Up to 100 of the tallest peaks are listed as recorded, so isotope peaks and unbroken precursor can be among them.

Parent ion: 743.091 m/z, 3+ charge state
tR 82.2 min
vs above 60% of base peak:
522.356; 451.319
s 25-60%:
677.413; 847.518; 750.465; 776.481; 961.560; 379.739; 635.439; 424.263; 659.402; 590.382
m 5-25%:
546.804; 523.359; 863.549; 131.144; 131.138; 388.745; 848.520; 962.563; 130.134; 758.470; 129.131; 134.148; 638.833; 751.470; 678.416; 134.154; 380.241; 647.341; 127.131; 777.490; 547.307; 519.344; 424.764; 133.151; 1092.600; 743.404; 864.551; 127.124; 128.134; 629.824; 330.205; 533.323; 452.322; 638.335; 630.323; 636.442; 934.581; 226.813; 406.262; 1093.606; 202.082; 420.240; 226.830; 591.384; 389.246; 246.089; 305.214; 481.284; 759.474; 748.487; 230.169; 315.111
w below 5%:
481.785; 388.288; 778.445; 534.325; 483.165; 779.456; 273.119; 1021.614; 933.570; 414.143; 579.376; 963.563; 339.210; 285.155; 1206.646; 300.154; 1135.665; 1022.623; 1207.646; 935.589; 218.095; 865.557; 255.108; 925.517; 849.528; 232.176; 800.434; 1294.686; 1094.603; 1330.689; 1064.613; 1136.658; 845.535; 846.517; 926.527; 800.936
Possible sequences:
  [TMTpro]-TLASVANMNSALDIAK[TMTpro] | near certain, 99%
Elemental formula: C84[13C]14H169N21[15N]4O30S
Calculated monoisotopic mass: 2226.2539 Da
Explained intensity: 74%
Cleavages seen: 15 of 15
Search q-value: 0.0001
Protein's organism: Bdellovibrio bacteriovorus
Order taken from the database: none
Ions assigned: 451.319: y1 +K[TMTpro] | 522.356: y2 +A | 635.439: y3 +I | 750.465: y4 +D | 863.549: y5 +L | 934.581: y6 +A | 1021.614: y7 +S | 1135.665: y8 +N | 406.262: b1 +[TMTpro]-T | 519.344: b2 +L | 590.382: b3 +A | 677.413: b4 +S | 776.481: b5 +V | 847.518: b6 +A | 961.560: b7 +N | 1092.600: b8 +M | 1206.646: b9 +N | 845.535: y5-H2O | 846.517: y5-NH3 | 659.402: b4-H2O | 758.470: b5-H2O | 748.487: a5 | 933.570: a7 | 1064.613: a8 | 202.082: int. NS | 218.095: int. NM-CO | 246.089: int. NM | 255.108: int. NSA-H2O | 273.119: int. NSA | 285.155: int. VAN | 300.154: int. ALD | 305.214: cleaved tag | 127.124: reporter ion | 127.131: reporter ion | 128.134: reporter ion | 129.131: reporter ion | 130.134: reporter ion | 131.138: reporter ion | 131.144: reporter ion | 133.151: reporter ion | 134.148: reporter ion | 134.154: reporter ion | 452.322: y1 M+1 | 523.359: y2 M+1 | 591.384: b3 M+1 | 636.442: y3 M+1 | 678.416: b4 M+1 | 751.470: y4 M+1 | 759.474: b5-H2O M+1 | 777.490: b5 M+1 | 848.520: b6 M+1 | 849.528: b6 M+2 | 864.551: y5 M+1 | 865.557: y5 M+2 | 935.589: y6 M+1 | 962.563: b7 M+1 | 963.563: b7 M+2 | 1022.623: y7 M+1 | 1093.606: b8 M+1 | 1094.603: b8 M+2 | 1136.658: y8 M+1 | 1207.646: b9 M+1

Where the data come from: Sample origin: Bdellovibrio bacteriovorus HD100. The sample: strain: HD100 and K-12 MG1655; material: cell pellet; genotype: wild type; medium: Ca/HEPES buffer. The proteins underwent trypsin digestion. Mass spectrometer: Orbitrap Fusion Lumos.